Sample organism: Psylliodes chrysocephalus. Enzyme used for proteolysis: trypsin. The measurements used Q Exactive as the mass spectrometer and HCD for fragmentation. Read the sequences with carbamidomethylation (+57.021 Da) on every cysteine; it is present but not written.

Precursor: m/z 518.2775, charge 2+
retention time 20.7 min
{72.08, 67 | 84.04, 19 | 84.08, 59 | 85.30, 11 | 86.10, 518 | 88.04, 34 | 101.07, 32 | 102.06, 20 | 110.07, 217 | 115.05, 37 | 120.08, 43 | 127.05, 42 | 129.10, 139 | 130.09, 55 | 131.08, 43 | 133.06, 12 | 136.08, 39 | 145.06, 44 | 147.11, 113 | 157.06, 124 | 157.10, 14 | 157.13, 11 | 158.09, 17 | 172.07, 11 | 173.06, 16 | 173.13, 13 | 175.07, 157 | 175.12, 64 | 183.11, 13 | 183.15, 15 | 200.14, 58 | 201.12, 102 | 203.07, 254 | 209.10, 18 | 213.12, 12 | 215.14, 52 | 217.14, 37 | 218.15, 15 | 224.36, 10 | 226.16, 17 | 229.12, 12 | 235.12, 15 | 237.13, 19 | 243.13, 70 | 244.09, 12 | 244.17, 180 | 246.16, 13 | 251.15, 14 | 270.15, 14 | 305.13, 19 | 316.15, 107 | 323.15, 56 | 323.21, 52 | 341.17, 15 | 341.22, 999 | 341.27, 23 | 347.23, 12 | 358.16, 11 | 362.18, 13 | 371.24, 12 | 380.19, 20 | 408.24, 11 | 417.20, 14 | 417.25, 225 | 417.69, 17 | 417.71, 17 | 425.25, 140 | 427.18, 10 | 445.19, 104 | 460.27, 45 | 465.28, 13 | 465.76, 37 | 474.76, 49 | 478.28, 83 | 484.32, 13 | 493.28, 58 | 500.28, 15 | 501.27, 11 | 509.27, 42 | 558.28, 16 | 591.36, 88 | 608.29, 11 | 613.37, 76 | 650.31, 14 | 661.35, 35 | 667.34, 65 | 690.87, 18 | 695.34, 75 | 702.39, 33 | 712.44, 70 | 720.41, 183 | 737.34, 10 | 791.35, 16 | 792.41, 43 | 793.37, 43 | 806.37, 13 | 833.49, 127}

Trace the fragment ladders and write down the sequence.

From precursor m/z 518.2775 and charge 2+, the neutral mass comes to 1034.540 Da.

y ladder as read from the C-terminus, with water plus a proton (19.018) as the base:
y1 147.11: +128.09 = K
y2 244.17: +97.06 = P
y3 341.22: +97.05 = P
y4 478.28: +137.06 = H
y5 591.36: +113.08 = L/I
y6 720.41: +129.05 = E
y7 833.49: +113.08 = L/I
Between the last y ion and the whole peptide (MH+): 202.06 = perhaps A + M, or D + S (order unknown)

Stepping through the b ions from the N-terminus, beginning from a proton (1.007):
b2 203.07: +202.06 = perhaps A + M, or D + S (order unknown)
b3 316.15: +113.08 = L/I
b4 445.19: +129.04 = E
b5 558.28: +113.09 = L/I
b6 695.34: +137.06 = H
Going from the last b ion to the whole peptide (MH+ minus water): 322.20 = a stretch that the mass alone does not identify

These singly charged ions give only part of the sequence: [202.06]LELHPPK. Any L could be I.

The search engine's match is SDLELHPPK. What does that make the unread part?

202.06 = SD (calculated 202.059)
Its calculated mass is 1034.540 Da, and the precursor gives 1034.540.

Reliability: high, 99%
Explained peaks: imm E-H2O (84.04), imm K-NH3 (84.08), imm L/I (86.10), imm D (88.04), imm E (102.06), imm H (110.07), y1-H2O (129.10), y1-NH3 (130.09), y1 (147.11), a2 (175.07), int(DL-CO) (201.12), b2 (203.07), int(LE-CO) (215.14), y2-H2O (226.16), int(DL) (229.12), int(HP) (235.12), int(LE) (243.13), y2 (244.17), int(LH) (251.15), b3 (316.15), y3-H2O (323.21), y3 (341.22), int(DLE) (358.16), int(ELH-H2O) (362.18), int(ELH) (380.19), y7-H2O^2 (408.24), a4 (417.20), y7^2 (417.25), b4-H2O (427.18), b4 (445.19), y4-H2O (460.27), y8^2 (474.76), y4 (478.28), int(LELH) (493.28), precursor-H2O^2 (509.27), b5 (558.28), y5 (591.36), a6 (667.34), b6 (695.34), y6 (720.41), y7 (833.49)